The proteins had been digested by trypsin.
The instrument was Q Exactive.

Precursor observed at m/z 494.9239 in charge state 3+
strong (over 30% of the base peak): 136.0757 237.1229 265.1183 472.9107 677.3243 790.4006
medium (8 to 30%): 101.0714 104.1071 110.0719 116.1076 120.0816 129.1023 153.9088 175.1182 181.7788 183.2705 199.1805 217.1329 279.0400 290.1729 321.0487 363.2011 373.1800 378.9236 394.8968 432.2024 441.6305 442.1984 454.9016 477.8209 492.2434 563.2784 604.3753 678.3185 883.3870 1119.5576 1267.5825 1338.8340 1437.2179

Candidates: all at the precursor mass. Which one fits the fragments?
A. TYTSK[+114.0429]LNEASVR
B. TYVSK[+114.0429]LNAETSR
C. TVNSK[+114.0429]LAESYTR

(B)

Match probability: 99%
Fragment ions: 136.08 (imm. Y) | 175.12 (y1) | 237.12 (a2) | 265.12 (b2) | 363.20 (y3) | 492.24 (y4) | 563.28 (y5) | 677.32 (y6) | 790.40 (y7) | 1119.56 (y9)